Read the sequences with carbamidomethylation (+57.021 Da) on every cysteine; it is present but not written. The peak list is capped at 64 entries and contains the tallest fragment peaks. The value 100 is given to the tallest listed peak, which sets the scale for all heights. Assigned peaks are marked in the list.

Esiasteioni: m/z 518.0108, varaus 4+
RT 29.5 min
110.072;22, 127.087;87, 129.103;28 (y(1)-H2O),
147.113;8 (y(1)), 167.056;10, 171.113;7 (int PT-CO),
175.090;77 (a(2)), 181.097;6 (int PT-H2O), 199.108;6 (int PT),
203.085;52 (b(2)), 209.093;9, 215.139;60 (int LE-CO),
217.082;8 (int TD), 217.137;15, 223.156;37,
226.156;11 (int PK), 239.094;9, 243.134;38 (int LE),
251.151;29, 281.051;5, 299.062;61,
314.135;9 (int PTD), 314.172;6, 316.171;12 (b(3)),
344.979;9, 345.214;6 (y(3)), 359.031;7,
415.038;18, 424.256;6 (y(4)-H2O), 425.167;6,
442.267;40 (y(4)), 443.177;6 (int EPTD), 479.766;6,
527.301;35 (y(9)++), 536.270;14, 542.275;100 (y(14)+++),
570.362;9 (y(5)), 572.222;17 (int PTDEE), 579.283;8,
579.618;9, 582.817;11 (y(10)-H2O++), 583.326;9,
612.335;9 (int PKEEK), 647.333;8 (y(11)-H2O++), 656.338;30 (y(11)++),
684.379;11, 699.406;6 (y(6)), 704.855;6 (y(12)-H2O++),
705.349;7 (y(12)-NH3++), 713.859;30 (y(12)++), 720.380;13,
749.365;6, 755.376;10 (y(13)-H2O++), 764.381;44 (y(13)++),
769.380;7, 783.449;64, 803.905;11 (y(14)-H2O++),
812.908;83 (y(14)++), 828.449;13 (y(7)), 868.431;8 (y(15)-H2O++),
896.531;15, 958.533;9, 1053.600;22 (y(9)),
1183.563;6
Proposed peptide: AMLEPTDEEPKEEKPPTK, 0.99
Modifications: none | Elemental formula: C89H145N21O33S | Theoretical neutral mass: 2068.0034 Da | Bond coverage: 13 of 17 | Protein match: X antigen family member 2 (XAGE2, Q96GT9) | Neutral mass: 2068.014 Da | Residues whose order the peaks leave open: A1-M2, P10-K11, P16-T17

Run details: The sample analysed here came from Homo sapiens. The spectra were recorded with HCD fragmentation.